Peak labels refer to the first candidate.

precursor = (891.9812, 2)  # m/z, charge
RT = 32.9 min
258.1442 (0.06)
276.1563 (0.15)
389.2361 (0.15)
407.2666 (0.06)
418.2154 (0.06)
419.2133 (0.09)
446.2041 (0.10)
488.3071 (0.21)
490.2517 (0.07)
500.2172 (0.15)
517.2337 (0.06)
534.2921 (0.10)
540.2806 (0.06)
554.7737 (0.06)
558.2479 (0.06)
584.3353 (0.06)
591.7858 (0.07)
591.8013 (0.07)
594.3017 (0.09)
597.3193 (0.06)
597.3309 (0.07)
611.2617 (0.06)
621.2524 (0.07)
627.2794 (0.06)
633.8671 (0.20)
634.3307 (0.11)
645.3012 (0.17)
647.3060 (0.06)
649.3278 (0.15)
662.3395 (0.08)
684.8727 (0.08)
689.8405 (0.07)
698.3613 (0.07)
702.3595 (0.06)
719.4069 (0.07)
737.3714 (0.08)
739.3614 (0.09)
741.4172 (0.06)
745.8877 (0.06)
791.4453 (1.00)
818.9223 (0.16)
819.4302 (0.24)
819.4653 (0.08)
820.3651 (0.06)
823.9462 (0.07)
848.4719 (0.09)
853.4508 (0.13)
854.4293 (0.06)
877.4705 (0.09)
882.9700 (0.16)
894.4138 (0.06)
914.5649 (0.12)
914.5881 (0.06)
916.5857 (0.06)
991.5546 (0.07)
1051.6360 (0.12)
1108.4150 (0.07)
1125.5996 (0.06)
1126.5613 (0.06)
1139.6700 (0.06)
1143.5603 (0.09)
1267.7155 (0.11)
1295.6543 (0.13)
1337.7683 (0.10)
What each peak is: y2-H2O (258.1442), y2 (276.1563), y3 (389.2361), b4 (446.2041), y4 (488.3071), b5-NH3 (500.2172), b5 (517.2337), b12^2+ (591.7858), b7-H2O (627.2794), y12^2+ (633.8671), b7 (645.3012), b15-NH3^2+ (745.8877), y15^2+ (791.4453), b16^2+ (818.9223), b16^2+ M+1 (819.4302), y16^2+ (848.4719), prec-H2O^2+ (882.9700), y8 (914.5649), y9 (1051.6360), b13 (1295.6543), y13 (1337.7683)
Peptide call: SNPFAGASHAK[Carbamidomethyl]GIVLEK
Estimated confidence: likely, 70%
Could also be: none of these (unlikely, 30%)

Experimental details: Taxonomy: Adineta vaga. Sample details: material: whole animal soluble protein extract. Protein digestion was performed with trypsin. For these measurements the instrument was timsTOF Pro.